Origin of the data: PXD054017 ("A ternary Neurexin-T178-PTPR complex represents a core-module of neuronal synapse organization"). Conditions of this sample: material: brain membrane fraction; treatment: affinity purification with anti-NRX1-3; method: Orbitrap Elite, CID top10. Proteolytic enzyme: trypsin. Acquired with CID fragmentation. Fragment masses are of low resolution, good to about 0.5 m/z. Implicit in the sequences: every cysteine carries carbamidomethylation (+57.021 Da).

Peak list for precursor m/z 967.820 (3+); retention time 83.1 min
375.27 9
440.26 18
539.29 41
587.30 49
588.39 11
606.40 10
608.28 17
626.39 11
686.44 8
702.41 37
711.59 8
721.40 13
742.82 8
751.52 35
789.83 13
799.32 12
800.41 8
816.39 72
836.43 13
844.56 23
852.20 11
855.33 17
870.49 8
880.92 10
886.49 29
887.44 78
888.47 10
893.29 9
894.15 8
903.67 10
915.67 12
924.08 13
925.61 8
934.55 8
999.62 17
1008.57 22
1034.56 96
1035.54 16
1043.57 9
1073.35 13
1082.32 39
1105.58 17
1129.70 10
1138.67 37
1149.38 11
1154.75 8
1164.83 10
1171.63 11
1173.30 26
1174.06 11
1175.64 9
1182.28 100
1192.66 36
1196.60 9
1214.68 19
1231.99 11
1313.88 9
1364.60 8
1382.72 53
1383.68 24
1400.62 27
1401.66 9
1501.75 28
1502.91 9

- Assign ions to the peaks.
  375.27  y3 +VTR
587.30  y5 +PD
702.41  y6 +D
816.39  y7 +N
887.44  y8 +A
1034.56  y9 +F
1105.58  y10 +A
1192.66  y11 +S
1501.75  y14 +PVI
751.52  y14 2+
844.56  y15 2+ +W
1082.32  y19 2+
1138.67  y20 2+ +L
1182.28  y21 2+ +S
1231.99  y22 2+ +V
440.26  b4
539.29  b5 +V
626.39  b6 +S
886.49  b8 +LM[+15.9949]
1214.68  b11 +LNT
1400.62  b12 +W
934.55  b17 2+
1043.57  b19 2+ +FA
1313.88  b24 2+
1364.60  b25 2+ +T
1129.70  y20-H2O 2+
1173.30  y21-H2O 2+
721.40  b7-H2O
1196.60  b11-H2O
1382.72  b12-H2O
925.61  b17-H2O 2+
799.32  b14 2+ or y7-NH3
999.62  b9 or y18-H2O 2+
588.39  y5 iso1
888.47  y8 iso1
1035.54  y9 iso1
1401.66  b12 iso1
1502.91  y14 iso1

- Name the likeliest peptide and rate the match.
  [-17.0265]-QTVQVSLM[+15.9949]LNTWPVISAFANDPDVTR
Chance of being right: 0.99
Runners-up: none close

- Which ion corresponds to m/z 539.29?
  Ion b5 is the peak at m/z 539.29: the first 5 residues (QTVQV), charge 1+.

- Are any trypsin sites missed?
  Count: 0.